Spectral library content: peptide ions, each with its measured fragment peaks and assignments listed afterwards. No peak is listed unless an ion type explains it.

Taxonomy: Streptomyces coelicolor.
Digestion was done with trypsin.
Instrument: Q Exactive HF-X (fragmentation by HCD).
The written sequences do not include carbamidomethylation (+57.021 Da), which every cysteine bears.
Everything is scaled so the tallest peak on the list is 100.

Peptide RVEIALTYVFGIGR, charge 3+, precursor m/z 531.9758
549.3132 (100) y5
136.0755 (97) immonium Y
402.2455 (51) y4
648.3821 (40) y6
765.4604 (39) b7-H2O
569.3396 (38) b5
120.0807 (35) b2-NH3 2+
783.4714 (30) b7
946.5328 (25) b8
682.4233 (25) b6
811.4434 (20) y7
175.1186 (19) y1
918.5385 (16) a8
498.3022 (11) b4
235.1433 (10) int YV-CO
654.4287 (10) a6
383.2342 (10) b7-H2O 2+
385.2177 (10) b3
912.4900 (9) y8
237.1231 (9) int TY-CO
345.2245 (8) y3
232.1395 (7) y2
1045.6071 (7) b9
215.1147 (6) y2-NH3
755.4775 (6) a7
1017.6034 (6) a9
541.3486 (6) a5
392.2377 (5) b7 2+
158.0919 (5) y1-NH3
219.1490 (5) int VF-CO
205.0966 (4) int FG
367.2087 (4) b3-H2O
265.1177 (4) int TY
275.1604 (3) y5 2+
304.1629 (3) int VFG
143.1174 (3) int GI-CO
263.1380 (3) int YV
171.1128 (2) int GI
112.0869 (2) immonium R-NH3
328.1964 (2) y3-NH3
247.1444 (2) int VF
375.2001 (2) int FGIG
464.7665 (2) b8-H2O 2+
364.1867 (2) int TYV
417.2466 (2) int VFGI
481.2748 (2) b4-NH3
928.5231 (1) b8-H2O
228.1329 (1) int GIG
102.0555 (1) immonium E
Posterior probability: 99%

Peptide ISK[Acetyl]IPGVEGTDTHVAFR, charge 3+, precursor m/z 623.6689
201.1234 (100) b2
353.2178 (65) b3-H2O
126.0914 (51) immonium K(ac)-NH3
693.3444 (50) y13 2+
120.0810 (26) immonium F
371.2285 (26) b3
1003.4958 (23) y9
102.0553 (20) immonium E
254.1493 (17) int PGV
110.0715 (17) immonium H
730.4000 (16) y6
1132.5394 (16) y10
684.3408 (13) y13-H2O 2+
383.1920 (12) int PGVE
393.2239 (12) y3
183.1129 (12) b2-H2O
175.1192 (11) y1
143.1179 (9) immonium K(ac)
177.1122 (8) b3-H2O 2+
645.3170 (8) y12 2+ isotope
845.4242 (8) y7
946.4755 (7) y8
492.2940 (7) y4
629.3575 (7) y5
173.1283 (7) a2
644.8154 (6) y12 2+
1288.6295 (6) y12
566.7712 (6) y10 2+
616.3078 (5) y11 2+
557.7680 (5) y10-H2O 2+
1114.5256 (5) y10-H2O
322.1861 (4) y2
502.2514 (4) y9 2+
Posterior probability: 99%

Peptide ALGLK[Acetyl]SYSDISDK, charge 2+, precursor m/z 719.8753
914.4089 (100) y8
126.0914 (88) immonium K(ac)-NH3
242.1494 (61) b3
157.1335 (61) a2
1084.5150 (52) y9
349.1710 (35) y3
185.1282 (32) b2
143.1177 (30) immonium K(ac)
827.3774 (29) y7
341.2179 (24) int GLK[Acetyl]
664.3135 (23) y6
1254.6213 (23) y11
462.2545 (21) y4
327.2386 (19) a4
542.7602 (18) y9 2+
147.1125 (17) y1
129.1022 (15) y1-H2O
136.0754 (13) immonium Y
171.1126 (12) int LG
355.2343 (11) b4
577.2808 (10) y5
262.1396 (10) y2
284.1966 (9) int LK[Acetyl]
130.0862 (8) y1-NH3
258.1441 (8) int K[Acetyl]S
453.1603 (7) int SYSD
896.3962 (5) y8-H2O
1066.5060 (5) y9-H2O
1197.5972 (5) y10
599.3045 (5) y10 2+
533.7553 (4) y9-H2O 2+
497.3419 (4) a5
454.3028 (3) int LGLK[Acetyl]
525.3369 (3) b5
316.1502 (3) int SDI
684.3565 (3) y12 2+
421.2084 (3) int K[Acetyl]SY
428.2491 (3) int GLK[Acetyl]S
230.1497 (2) int K[Acetyl]S-CO
251.1013 (2) int SY
240.1348 (2) int K[Acetyl]S-H2O
618.8089 (2) y11-H2O 2+
809.3706 (2) y7-H2O
Posterior probability: 99%

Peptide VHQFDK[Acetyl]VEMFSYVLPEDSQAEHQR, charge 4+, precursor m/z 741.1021
598.7677 (100) y10 2+
1196.5254 (81) y10
120.0810 (52) immonium F
126.0914 (50) immonium K(ac)-NH3
797.3936 (40) b6
136.0757 (39) immonium Y
655.3087 (33) y11 2+
1025.5039 (33) b8
350.1707 (26) int SYV
251.1005 (23) int SY
896.4603 (22) b7
104.0532 (18) immonium M
855.4062 (15) y7
1309.6089 (15) y11
175.1188 (14) y1
440.2371 (14) y3
970.4420 (13) y8
513.2567 (12) b8 2+
263.1381 (12) int YV
399.1987 (11) b6 2+
365.1945 (10) b3
640.3220 (10) y5
110.0714 (10) immonium H
102.0555 (10) immonium E
237.1349 (10) b2
1156.5531 (10) b9
185.1638 (9) int VL-CO
303.1761 (9) y2
235.1435 (9) int YV-CO
380.1595 (8) int FSY-H2O
829.8892 (8) y14 2+
704.8432 (8) y12 2+
627.2880 (8) b5
590.2630 (7) y10-NH3 2+
448.7354 (7) b7 2+
223.1070 (7) int SY-CO
1099.4755 (6) y9
569.2816 (6) y4
786.3801 (6) y13 2+
199.1069 (6) int PE-CO
227.1016 (6) int PE
398.1689 (6) int FSY
342.1306 (6) int PED
229.1173 (5) int VE
235.1072 (5) int FS
868.4653 (5) a7
201.1230 (4) int VE-CO
903.4311 (4) y15 2+
143.1175 (4) immonium K(ac)
261.0898 (4) int EM
512.2627 (4) b4
213.1590 (4) int VL
485.7170 (4) y8 2+
578.7764 (4) b9 2+
768.3575 (4) b12-H2O 2+
Posterior probability: 99%

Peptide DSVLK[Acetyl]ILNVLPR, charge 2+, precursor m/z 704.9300
824.5336 (100) y7
711.4504 (75) y6
272.1710 (67) y2
994.6388 (64) y8
126.0913 (51) immonium K(ac)-NH3
284.1235 (51) b3-H2O
598.3666 (42) y5
302.1340 (35) b3
385.2547 (32) y3
1107.7239 (31) y9
284.1959 (30) int LK[Acetyl]
175.1187 (18) y1
585.3240 (17) b5
415.2174 (16) b4
484.3227 (12) y4
255.1446 (11) y2-NH3
203.0656 (11) b2
567.3138 (9) b5-H2O
397.2787 (8) int LK[Acetyl]I
256.2011 (8) int LK[Acetyl]-CO
383.2641 (8) int VLK[Acetyl]
698.4072 (7) b6
143.1178 (6) immonium K(ac)
1024.6008 (6) b9
680.3954 (5) b6-H2O
440.2876 (5) int ILNV
327.2021 (5) int LNV
185.1640 (4) int VL-CO
557.3268 (4) a5
175.0705 (3) a2
581.3377 (3) y5-NH3
185.0552 (3) b2-H2O
228.1333 (3) int LN
274.1396 (3) a3
397.2081 (3) b4-H2O
368.2289 (2) y3-NH3
213.1585 (2) int VL
112.0870 (2) immonium R-NH3
169.0970 (2) int SV-H2O
807.5063 (2) y7-NH3
497.8246 (2) y8 2+
187.1072 (2) int SV
694.4264 (2) y6-NH3
214.1176 (2) int NV
341.2175 (2) int ILN
159.1123 (2) int SV-CO
977.6107 (2) y8-NH3
925.5295 (2) b8
Posterior probability: 99%